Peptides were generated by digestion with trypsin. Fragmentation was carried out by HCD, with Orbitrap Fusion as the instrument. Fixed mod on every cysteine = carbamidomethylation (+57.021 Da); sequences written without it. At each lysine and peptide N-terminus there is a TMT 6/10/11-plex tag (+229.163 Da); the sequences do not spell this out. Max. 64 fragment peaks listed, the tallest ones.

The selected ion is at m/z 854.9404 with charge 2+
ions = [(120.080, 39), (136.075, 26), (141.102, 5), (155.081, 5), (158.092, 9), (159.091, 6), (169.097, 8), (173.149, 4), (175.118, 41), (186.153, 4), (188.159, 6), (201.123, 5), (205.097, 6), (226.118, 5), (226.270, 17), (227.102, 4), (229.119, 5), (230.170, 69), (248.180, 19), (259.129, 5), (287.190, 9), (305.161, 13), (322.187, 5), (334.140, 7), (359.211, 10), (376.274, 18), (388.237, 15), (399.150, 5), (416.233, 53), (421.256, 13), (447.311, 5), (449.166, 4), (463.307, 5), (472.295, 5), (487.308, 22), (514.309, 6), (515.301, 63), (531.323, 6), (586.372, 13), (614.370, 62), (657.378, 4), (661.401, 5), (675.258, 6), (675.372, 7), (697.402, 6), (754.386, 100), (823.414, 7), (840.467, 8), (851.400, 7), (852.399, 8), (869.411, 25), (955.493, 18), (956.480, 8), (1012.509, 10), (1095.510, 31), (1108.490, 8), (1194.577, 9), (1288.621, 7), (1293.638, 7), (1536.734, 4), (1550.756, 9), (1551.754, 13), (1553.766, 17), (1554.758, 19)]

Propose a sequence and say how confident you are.
GEVVPEN[Deamidated]GFEVFR
Estimated confidence: high, 99%

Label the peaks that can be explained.
754.39 is y6, 230.17 is cleaved tag, 515.30 is b3, 614.37 is b4, 416.23 is b2, 175.12 is y1, 120.08 is Imm-F, 1095.51 is y9, 869.41 is y7, 487.31 is a3, 955.49 is b7, 388.24 is a2, 586.37 is a4, 421.26 is y3, 305.16 is y2-NH3, 1012.51 is b8, 158.09 is y1-NH3, 1194.58 is y10, 287.19 is b1, 840.47 is b6, 851.40 is y7-H2O, 1288.62 is b10, 1293.64 is y11, 334.14 is internal GFE, 205.10 is internal GF, 675.26 is internal PEN[Deamidated]GFE, 399.15 is internal PEN[Deamidated]G, 201.12 is internal EV-CO, 322.19 is y2, 229.12 is internal EV, 449.17 is internal EN[Deamidated]GF, 227.10 is internal PE